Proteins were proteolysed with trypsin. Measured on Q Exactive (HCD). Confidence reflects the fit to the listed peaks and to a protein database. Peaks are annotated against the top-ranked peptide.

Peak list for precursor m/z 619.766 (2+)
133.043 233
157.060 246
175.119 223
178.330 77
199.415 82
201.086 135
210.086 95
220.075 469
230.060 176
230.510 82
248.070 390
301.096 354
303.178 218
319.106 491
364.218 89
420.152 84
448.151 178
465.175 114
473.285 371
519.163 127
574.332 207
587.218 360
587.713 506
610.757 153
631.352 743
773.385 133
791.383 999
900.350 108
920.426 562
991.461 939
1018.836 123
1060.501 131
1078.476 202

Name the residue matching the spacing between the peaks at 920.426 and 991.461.
Difference 71.035, in line with alanine (A) (residue mass 71.037).

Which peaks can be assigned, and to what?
{"175.12": "y1+", "303.18": "y2+", "473.29": "y4+", "574.33": "y5+", "631.35": "y6+", "791.38": "y7+", "920.43": "y8+", "991.46": "y9+", "248.07": "b2+", "319.11": "b3+", "448.15": "b4+", "230.06": "b2-H2O+", "301.10": "b3-H2O+", "133.04": "a1+", "220.08": "a2+", "420.15": "a4+", "610.76": "parent-H2O++", "201.09": "int(AE)"}

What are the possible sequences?
C[+57.0215]SAEC[+57.0215]GTGIQR (very strong)